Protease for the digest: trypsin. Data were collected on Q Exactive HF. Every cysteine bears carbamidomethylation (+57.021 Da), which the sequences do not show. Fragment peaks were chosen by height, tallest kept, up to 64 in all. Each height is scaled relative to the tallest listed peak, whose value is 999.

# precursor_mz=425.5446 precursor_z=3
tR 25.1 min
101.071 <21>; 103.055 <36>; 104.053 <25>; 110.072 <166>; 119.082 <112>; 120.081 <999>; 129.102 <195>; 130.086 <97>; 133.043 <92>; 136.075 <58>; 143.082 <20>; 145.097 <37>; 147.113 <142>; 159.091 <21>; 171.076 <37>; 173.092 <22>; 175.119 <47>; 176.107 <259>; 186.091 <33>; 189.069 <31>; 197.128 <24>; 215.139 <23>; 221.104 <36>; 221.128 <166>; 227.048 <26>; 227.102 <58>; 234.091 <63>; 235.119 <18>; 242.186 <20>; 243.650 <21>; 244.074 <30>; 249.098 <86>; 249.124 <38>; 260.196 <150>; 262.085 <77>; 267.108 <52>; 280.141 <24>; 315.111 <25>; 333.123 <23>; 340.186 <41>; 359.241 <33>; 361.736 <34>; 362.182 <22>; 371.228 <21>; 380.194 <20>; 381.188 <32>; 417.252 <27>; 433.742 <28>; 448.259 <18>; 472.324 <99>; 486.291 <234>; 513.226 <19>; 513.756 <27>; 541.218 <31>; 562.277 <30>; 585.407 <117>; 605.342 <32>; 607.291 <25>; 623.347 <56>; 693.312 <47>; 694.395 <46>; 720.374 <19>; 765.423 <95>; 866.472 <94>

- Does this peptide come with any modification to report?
  No reportable modification.

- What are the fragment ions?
  y1	147.113
y2	260.196
y4	486.291
y4++	243.650
y5	623.347
y7	765.423
y8	866.472
y8++	433.742
y9++	513.756
b2	249.124
y1-H2O	129.102
y1-NH3	130.086
y2-H2O	242.186
y3-H2O	371.228
y5-H2O	605.342
a2	221.128
int AA	143.082
int TA-CO	145.097
int TA	173.092
int PE	227.102
int TC-CO	234.091
int HP	235.119
int TC-H2O	244.074
int TC	262.085
int AAH	280.141
int CTA-H2O	315.111
int CTA	333.123
int PEL	340.186
int TAAH	381.188
Imm-H	110.072
Imm-F	120.081
Imm-C(cam)	133.043

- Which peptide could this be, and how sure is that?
  FTCTAAHPELK (prob. 0.99)